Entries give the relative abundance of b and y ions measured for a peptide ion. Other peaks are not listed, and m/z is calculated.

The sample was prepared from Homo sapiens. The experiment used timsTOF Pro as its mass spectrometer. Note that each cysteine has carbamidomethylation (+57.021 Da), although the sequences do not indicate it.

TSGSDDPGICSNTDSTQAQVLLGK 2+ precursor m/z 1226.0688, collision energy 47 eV
204.1343:68 [y2] | 317.2183:100 [y3] | 430.3024:100 [y4] | 529.3708:56 [y5] | 563.1943:45 [b6] | 657.4294:40 [y6] | 660.2471:41 [b7] | 717.2686:37 [b8] | 728.4665:25 [y7] | 830.3527:36 [b9]
990.3833:49 [b10] | 1044.6047:57 [y10]

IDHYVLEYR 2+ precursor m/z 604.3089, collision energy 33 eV
338.1823:72 [y2] | 366.1772:38 [b3] | 467.2249:18 [y3] | 529.2405:23 [b4] | 580.3090:62 [y4] | 628.3090:32 [b5] | 679.3774:100 [y5] | 741.3930:9 [b6] | 842.4407:72 [y6] | 870.4356:6 [b7]
979.4996:9 [y7] | 1094.5265:8 [y8]

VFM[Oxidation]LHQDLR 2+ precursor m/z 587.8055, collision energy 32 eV
247.1441:76 [b2] | 288.2030:84 [y2] | 394.1795:51 [b3] | 403.2299:79 [y3] | 531.2885:44 [y4] | 644.3225:50 [b5] | 668.3475:100 [y5] | 772.3810:21 [b6] | 781.4315:69 [y6] | 887.4080:38 [b7]
928.4669:19 [y7] | 1000.4921:18 [b8]

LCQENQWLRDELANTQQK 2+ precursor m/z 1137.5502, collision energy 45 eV
275.1714:100 [y2] | 504.2776:36 [y4] | 618.3206:33 [y5] | 645.2661:56 [b5] | 689.3577:64 [y6] | 773.3246:59 [b6] | 931.4843:77 [y8] | 959.4040:70 [b7] | 1046.5112:36 [y9] | 1472.6587:73 [b11]

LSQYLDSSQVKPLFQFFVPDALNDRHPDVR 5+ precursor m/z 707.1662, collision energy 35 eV
274.1874:41 [y2] | 329.1819:9 [b3] | 389.2143:27 [y3] | 390.2172:21 [y6++] | 486.2671:13 [y4] | 492.2453:26 [b4] | 504.7521:22 [y8++] | 561.2941:22 [y9++] | 596.8127:54 [y10++] | 605.3293:23 [b5]
623.3260:8 [y5] | 625.3248:24 [b11++] | 654.3262:29 [y11++] | 702.8525:100 [y12++] | 720.3563:17 [b6] | 730.3932:15 [b13++] | 752.3868:18 [y13++] | 779.4271:23 [y6] | 803.9274:18 [b14++] | 807.3883:8 [b7]
825.9210:20 [y14++] | 867.9567:30 [b15++] | 899.4552:17 [y15++] | 963.4845:15 [y16++] | 1022.4789:32 [b9] | 1037.0187:28 [y17++] | 1093.5607:14 [y18++] | 1121.5474:18 [b10] | 1142.0870:27 [y19++] | 1206.1345:16 [y20++]
1346.6951:25 [b12] | 1464.2435:15 [y25++]

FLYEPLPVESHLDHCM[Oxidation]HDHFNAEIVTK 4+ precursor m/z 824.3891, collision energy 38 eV
248.1605:60 [y2] | 261.1598:100 [b2] | 295.1814:25 [y5++] | 347.2289:30 [y3] | 424.2231:50 [b3] | 460.3130:43 [y4] | 529.7851:63 [y9++] | 553.2657:29 [b4] | 589.3555:33 [y5] | 650.3184:6 [b5]
655.8280:35 [y11++] | 656.8323:56 [b11++] | 660.3926:27 [y6] | 763.4025:17 [b6] | 774.4356:28 [y7] | 809.3610:44 [y13++] | 877.8905:56 [y14++] | 921.5040:30 [y8] | 935.4040:23 [y15++] | 991.9460:19 [y16++]
1058.5629:26 [y9] | 1060.4755:44 [y17++] | 1061.4797:28 [b17++] | 1103.9915:34 [y18++] | 1168.5128:39 [y19++] | 1173.5898:15 [y10] | 1218.0470:43 [y20++] | 1266.5734:30 [y21++] | 1371.6417:50 [y23++]

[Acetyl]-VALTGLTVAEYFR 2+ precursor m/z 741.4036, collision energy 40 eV
213.1234:40 [b2] | 322.1874:55 [y2] | 326.2074:50 [b3] | 427.2551:48 [b4] | 484.2766:34 [b5] | 485.2507:22 [y3] | 597.3607:38 [b6] | 614.2933:45 [y4] | 685.3304:100 [y5] | 698.4083:8 [b7]
784.3988:32 [y6] | 868.5139:35 [b9] | 885.4465:78 [y7] | 998.5306:19 [y8] | 1055.5520:30 [y9] | 1156.5997:43 [y10] | 1269.6837:32 [y11]

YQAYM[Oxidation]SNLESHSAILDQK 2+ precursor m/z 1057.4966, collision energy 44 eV
275.1714:42 [y2] | 292.1292:100 [b2] | 363.1663:72 [b3] | 390.1983:57 [y3] | 503.2824:59 [y4] | 526.2296:33 [b4] | 616.3665:20 [y5] | 673.2650:37 [b5] | 687.4036:73 [y6] | 774.4356:37 [y7]
911.4945:38 [y8] | 987.4241:52 [b8] | 998.5266:11 [y9] | 1116.4667:70 [b9] | 1127.5691:8 [y10] | 1203.4987:9 [b10] | 1240.6532:9 [y11] | 1354.6962:41 [y12] | 1611.7108:46 [b14]

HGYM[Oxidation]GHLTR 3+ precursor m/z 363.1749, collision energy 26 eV
195.0876:44 [b2] | 276.1666:51 [y2] | 292.1692:29 [y5++] | 358.1510:23 [b3] | 389.2507:100 [y3] | 526.3096:32 [y4] | 583.3311:21 [y5] | 699.2668:5 [b6] | 730.3665:27 [y6]

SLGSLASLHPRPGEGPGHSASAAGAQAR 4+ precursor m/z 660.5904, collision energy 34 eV
258.1448:68 [b3] | 345.1768:44 [b4] | 374.2146:39 [y3] | 445.2518:9 [y4] | 458.2609:24 [b5] | 502.2732:28 [y5] | 513.7574:36 [y11++] | 529.2980:48 [b6] | 542.2681:8 [y12++] | 573.3104:75 [y6]
590.7945:56 [y13++] | 616.3301:19 [b7] | 619.3052:62 [y14++] | 637.3542:90 [b13++] | 644.3475:97 [y7] | 729.4141:39 [b8] | 731.3795:60 [y8] | 760.8636:45 [y17++] | 778.9126:54 [b16++] | 802.4166:63 [y9]
866.4730:42 [b9] | 887.4406:100 [y19++] | 889.4486:78 [y10] | 955.9700:28 [y20++] | 1012.5121:33 [y21++] | 1056.0281:46 [y22++] | 1083.5291:10 [y12] | 1091.5466:40 [y23++] | 1098.0513:25 [b24++] | 1237.6033:34 [y14]